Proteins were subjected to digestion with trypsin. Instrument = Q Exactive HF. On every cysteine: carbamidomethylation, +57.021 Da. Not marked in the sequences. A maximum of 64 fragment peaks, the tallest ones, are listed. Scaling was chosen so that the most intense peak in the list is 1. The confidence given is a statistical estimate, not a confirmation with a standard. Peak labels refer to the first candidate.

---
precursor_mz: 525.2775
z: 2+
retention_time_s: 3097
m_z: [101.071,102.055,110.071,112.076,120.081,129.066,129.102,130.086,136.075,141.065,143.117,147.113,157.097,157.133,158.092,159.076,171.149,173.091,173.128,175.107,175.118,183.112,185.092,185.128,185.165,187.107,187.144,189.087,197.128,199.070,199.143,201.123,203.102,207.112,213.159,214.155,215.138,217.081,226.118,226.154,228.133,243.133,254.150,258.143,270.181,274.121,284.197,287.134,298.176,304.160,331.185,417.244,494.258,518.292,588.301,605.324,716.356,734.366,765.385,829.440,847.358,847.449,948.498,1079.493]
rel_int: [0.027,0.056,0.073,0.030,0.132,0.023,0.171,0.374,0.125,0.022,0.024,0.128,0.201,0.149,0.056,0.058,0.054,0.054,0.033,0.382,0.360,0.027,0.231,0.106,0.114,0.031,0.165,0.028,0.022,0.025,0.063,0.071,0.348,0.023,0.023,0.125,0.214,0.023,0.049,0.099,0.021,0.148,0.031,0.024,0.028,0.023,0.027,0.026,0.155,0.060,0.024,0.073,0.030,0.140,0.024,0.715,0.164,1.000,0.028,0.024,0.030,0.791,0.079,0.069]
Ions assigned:
734.37,y6
847.45,y7
605.32,y5
175.11,a2
175.12,y1
203.10,b2
185.09,b2-H2O
215.14,int TI
187.14,int TI-CO
716.36,y6-H2O
298.18,b3-H2O
243.13,int IE
518.29,y4
948.50,y8
417.24,y3
304.16,y2
102.06,immonium E
158.09,y1-NH3
189.09,int ST
287.13,y2-NH3
199.07,int ES-H2O
588.30,y5-NH3
829.44,y7-H2O
217.08,int ES
197.13,int TI-H2O
First choice: TTIESTLER
Certainty: 99%
Close rivals: none found
Chemical formula: C43H76N12O18
Error: +0.4 ppm
Explained intensity: 66%
Bonds covered: 8 of 8
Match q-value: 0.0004
Neutral mass: 1048.540 Da
Stretches of unproven order: none